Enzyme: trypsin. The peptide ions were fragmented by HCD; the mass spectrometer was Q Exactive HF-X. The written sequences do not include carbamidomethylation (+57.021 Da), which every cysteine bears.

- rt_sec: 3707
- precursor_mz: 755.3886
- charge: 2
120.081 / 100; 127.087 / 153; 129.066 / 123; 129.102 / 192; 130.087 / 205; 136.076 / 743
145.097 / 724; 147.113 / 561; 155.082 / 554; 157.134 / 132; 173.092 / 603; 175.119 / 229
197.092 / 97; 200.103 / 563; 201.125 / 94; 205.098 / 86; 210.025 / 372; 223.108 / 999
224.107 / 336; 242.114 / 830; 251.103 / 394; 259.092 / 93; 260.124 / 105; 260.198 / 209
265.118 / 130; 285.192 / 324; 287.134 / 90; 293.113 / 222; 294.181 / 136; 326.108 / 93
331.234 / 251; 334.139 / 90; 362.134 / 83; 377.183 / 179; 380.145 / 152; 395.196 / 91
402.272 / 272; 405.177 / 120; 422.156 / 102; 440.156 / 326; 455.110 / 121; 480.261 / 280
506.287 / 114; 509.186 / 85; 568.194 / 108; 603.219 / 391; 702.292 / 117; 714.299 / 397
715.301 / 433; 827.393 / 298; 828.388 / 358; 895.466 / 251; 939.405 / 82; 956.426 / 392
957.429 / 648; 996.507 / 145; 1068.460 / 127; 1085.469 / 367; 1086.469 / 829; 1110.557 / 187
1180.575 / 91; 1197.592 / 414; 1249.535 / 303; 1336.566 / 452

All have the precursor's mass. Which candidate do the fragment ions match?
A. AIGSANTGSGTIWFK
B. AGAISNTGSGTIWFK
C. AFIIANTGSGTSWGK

Candidate B.

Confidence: 0.99
Peak labels: 200.10 b3 | 147.11 y1 | 1197.59 y11 | 480.26 y3 | 895.47 y8 | 130.09 y1-NH3 | 129.10 y1-H2O | 1110.56 y10 | 996.51 y9 | 294.18 y2 | 129.07 b2 | 120.08 F immonium | 1180.58 y11-NH3